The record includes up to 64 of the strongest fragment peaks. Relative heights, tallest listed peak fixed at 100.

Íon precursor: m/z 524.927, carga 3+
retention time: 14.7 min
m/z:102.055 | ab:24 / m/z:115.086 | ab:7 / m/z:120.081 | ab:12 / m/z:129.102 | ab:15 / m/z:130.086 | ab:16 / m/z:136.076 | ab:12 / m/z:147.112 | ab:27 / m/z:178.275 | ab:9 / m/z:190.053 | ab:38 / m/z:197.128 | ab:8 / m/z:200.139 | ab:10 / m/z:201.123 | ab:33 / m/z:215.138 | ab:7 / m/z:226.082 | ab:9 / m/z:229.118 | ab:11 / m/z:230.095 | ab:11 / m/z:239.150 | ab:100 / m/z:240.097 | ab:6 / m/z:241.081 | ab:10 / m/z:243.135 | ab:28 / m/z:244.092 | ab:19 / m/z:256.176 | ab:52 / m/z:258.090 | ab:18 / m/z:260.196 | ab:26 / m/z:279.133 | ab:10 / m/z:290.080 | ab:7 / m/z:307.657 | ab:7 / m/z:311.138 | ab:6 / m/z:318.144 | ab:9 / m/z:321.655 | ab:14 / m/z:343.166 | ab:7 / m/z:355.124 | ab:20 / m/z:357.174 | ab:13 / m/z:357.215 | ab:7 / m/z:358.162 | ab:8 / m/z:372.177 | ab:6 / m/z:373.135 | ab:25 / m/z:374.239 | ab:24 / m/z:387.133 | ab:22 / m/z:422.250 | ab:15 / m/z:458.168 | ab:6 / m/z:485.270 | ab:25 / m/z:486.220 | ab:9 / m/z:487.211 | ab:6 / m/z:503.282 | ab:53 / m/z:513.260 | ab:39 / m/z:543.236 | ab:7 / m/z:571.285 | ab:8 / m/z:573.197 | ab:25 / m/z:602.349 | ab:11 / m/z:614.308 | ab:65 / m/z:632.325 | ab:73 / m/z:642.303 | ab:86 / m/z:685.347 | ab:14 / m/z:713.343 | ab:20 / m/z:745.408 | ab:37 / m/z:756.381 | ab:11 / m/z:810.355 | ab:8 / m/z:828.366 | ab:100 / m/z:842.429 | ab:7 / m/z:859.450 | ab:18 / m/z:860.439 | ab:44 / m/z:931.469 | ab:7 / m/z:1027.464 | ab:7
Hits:
1. VRPC(+57.02)EADLEENIK (0.99)
Backbone bonds with an ion: 10 of 12
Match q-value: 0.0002
Measured neutral mass: 1571.759 Da
Peak identities:
- y1, 147.112
- y2, 260.196
- y3, 374.239
- y4, 503.282
- y5, 632.325
- y6, 745.408
- y7, 860.439
- y8, 931.469
- b2, 256.176
- b4, 513.260
- b5, 642.303
- b5++, 321.655
- b6, 713.343
- b6++, 357.174
- b7, 828.366
- y1-H2O, 129.102
- y1-NH3, 130.086
- y3-NH3, 357.215
- y4-H2O, 485.270
- y5-H2O, 614.308
- y5-H2O++, 307.657
- y7-H2O, 842.429
- b2-NH3, 239.150
- b2-NH3++, 120.081
- b7-H2O, 810.355
- a6, 685.347
- internal-DL-CO, 201.123
- internal-LE-CO, 215.138
- internal-EN-H2O, 226.082
- internal-DL, 229.118
- internal-PC(+57.02)-CO, 230.095
- internal-LE, 243.135
- internal-EN, 244.092
- internal-PC(+57.02), 258.090
- internal-C(+57.02)E, 290.080
- internal-EEN-H2O, 355.124
- internal-DLE, 358.162
- internal-LEE, 372.177
- internal-EEN, 373.135
- internal-PC(+57.02)E, 387.133
- internal-PC(+57.02)EA, 458.168
- internal-LEEN, 486.220
- internal-RPC(+57.02)E, 543.236
- internal-PC(+57.02)EAD, 573.197
- imm. E, 102.055

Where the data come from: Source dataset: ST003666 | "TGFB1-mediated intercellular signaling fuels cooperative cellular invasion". Sample origin: Homo sapiens. Conditions of this sample: material: conditioned medium; strain: leader subpopulation. The protein sample was treated with trypsin for digestion. Mass spectrometer Thermo Orbitrap Fusion Lumos Tribrid, fragmentation HCD.